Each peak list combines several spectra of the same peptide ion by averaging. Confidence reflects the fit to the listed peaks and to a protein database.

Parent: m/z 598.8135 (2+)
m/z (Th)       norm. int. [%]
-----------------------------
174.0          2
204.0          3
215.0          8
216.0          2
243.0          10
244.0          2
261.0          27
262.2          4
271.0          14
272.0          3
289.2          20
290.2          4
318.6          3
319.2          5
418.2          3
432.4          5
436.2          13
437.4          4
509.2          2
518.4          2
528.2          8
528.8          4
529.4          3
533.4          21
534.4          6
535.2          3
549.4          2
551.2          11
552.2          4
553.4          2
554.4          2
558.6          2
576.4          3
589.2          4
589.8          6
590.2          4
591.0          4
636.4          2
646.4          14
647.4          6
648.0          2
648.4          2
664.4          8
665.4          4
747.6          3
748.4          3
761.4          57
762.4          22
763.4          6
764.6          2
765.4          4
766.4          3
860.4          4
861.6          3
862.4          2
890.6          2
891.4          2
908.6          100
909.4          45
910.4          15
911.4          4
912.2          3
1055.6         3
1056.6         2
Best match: (+42.01)-VFFDITIDGK
Est. probability: 99%
Alternatives: none close
Matched intensity: 76%
Stretches of unproven order: G9-K10
Peak annotations: {"204.0": "y2", "319.2": "y3", "432.4": "y4", "533.4": "y5", "646.4": "y6", "761.4": "y7", "908.6": "y8", "1055.6": "y9", "289.2": "b2", "436.2": "b3", "551.2": "b4", "664.4": "b5", "765.4": "b6", "890.6": "y8-H2O", "891.4": "y8-NH3", "271.0": "b2-H2O", "418.2": "b3-H2O", "860.4": "b7-H2O", "261.0": "a2", "437.4": "b3 iso1", "534.4": "y5 iso1", "552.2": "b4 iso1", "647.4": "y6 iso1", "665.4": "b5 iso1", "762.4": "y7 iso1", "766.4": "b6 iso1", "909.4": "y8 iso1", "1056.6": "y9 iso1"}

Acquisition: The material is from Danio rerio. Method used for fragmentation: CID. Fragment masses are of low resolution, good to about 0.5 m/z.